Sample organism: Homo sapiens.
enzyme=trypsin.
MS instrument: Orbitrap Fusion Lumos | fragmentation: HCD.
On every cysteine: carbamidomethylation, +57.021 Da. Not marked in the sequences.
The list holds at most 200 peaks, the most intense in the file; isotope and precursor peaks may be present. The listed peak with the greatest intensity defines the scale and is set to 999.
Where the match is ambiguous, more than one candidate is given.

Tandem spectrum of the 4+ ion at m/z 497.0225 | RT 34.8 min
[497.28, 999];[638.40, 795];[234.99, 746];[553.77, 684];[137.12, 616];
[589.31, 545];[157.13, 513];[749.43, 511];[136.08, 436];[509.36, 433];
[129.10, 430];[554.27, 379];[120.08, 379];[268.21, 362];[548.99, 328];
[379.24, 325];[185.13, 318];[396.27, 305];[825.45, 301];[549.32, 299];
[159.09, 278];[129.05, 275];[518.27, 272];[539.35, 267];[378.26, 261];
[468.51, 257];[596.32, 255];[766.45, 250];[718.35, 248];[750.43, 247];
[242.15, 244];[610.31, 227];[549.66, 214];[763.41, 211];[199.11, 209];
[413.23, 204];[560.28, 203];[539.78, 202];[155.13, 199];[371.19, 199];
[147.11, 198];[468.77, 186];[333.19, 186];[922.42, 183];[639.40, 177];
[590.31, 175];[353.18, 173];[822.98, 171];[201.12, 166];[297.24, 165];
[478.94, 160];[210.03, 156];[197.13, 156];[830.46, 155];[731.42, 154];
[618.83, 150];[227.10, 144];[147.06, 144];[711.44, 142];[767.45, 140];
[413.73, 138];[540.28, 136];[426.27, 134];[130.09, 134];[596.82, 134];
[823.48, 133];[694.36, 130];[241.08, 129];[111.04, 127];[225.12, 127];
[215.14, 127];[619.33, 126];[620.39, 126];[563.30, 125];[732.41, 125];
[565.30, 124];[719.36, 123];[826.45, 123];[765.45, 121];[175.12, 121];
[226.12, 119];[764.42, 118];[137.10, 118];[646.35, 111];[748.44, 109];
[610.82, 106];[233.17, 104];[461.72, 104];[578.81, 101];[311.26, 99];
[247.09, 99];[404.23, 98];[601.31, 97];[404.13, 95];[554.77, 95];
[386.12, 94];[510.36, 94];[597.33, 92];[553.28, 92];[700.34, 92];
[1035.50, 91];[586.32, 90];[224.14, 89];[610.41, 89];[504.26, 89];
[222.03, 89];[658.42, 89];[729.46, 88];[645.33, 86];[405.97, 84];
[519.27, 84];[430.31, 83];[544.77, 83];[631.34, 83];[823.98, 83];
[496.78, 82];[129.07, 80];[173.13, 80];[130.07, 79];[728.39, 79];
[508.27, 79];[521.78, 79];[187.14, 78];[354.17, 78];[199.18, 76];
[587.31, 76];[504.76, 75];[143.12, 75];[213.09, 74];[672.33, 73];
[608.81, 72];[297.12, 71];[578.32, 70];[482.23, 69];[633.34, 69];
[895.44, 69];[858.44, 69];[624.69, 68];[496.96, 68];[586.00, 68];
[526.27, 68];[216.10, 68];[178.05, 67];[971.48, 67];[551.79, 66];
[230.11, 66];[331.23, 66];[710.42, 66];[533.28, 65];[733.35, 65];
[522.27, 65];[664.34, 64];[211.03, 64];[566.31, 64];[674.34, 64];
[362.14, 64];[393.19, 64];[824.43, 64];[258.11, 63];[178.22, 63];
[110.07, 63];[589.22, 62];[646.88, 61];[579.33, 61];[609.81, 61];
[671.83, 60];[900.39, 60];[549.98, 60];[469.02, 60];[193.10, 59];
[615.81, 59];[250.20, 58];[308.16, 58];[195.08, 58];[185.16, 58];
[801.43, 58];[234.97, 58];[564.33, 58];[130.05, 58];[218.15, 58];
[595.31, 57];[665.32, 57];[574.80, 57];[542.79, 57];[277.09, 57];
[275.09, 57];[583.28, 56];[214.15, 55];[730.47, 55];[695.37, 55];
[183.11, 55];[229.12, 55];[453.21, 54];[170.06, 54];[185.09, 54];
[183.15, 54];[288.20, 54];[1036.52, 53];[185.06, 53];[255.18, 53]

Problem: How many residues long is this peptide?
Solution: It contains 16 residues.

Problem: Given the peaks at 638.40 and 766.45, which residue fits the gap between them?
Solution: Delta = 128.05; match: glutamine (Q) (residue mass 128.06).

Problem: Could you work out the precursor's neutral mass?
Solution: Using (m/z − 1.00728) × 4, the mass is 1984.061 Da.

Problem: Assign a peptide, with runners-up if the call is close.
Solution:
  ALK(+8)DEEK(+8)M(ox)ELQEIQLK(+8)	0.99

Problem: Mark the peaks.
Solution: y1 155.13, y2 268.21, y3 396.27, y4 509.36, y4^2+ 255.18, y5 638.40, y6 766.45, y9^2+ 578.32, b2 185.13, b5 565.30, b6 694.36, b7 830.46, b9^2+ 553.77, b10^2+ 610.31, b11^2+ 674.34, y1-18 137.12, y2-18 250.20, y3-18 378.26, y3-17 379.24, y5-18 620.39, y6-18 748.44, y6-17 749.43, b9-18^2+ 544.77, b10-18^2+ 601.31, a2 157.13, int ELQ-18 353.18, int ELQ 371.19, y4 13C 510.36, b9^2+ 13C 554.27, b9^2+ 13C2 554.77, b5 13C 566.31, b10^2+ 13C 610.82, y5 13C 639.40, y6-17 13C 750.43, y6 13C 767.45

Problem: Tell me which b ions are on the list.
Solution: b2, b5, b6, b7, b9, b10 and b11.

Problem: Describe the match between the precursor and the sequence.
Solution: Calc. m/z 497.0226, error -0.2 ppm.